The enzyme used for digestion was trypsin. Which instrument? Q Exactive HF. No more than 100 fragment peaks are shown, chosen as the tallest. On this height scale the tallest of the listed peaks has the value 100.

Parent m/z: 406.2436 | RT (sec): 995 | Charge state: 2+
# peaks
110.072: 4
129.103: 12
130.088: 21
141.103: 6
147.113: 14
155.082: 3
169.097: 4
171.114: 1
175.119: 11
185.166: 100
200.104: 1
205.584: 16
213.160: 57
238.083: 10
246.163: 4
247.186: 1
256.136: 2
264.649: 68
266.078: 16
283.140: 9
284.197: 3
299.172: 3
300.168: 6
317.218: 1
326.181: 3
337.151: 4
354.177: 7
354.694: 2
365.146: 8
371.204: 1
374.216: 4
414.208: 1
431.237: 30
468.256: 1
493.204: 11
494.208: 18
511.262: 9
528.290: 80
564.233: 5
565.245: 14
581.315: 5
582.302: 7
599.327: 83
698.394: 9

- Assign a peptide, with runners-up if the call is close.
  LVAPGQAR
Probability correct: 0.99

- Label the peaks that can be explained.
  int. AP-CO: 141.103
int. PG: 155.082
int. AP: 169.097
int. VA: 171.114
y1+: 175.119
a2+: 185.166
int. QA: 200.104
b2+: 213.160
y5-NH3++: 256.136
y5++: 264.649
int. PGQ: 283.140
b3+: 284.197
y6++: 300.168
int. APGQ: 354.177
y3+: 374.216
y4-NH3+: 414.208
y4+: 431.237
y5-NH3+: 511.262
y5+: 528.290
y6-NH3+: 582.302
y6+: 599.327
y7+: 698.394

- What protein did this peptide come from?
  DNA-directed RNA polymerase subunit beta (PF1564, Q8U0M3), residues 277 to 284.

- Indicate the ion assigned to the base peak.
  The ion a2+ accounts for m/z 185.166: the first 2 residues (LV), charge 1+, minus CO.

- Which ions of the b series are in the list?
  b2 and b3.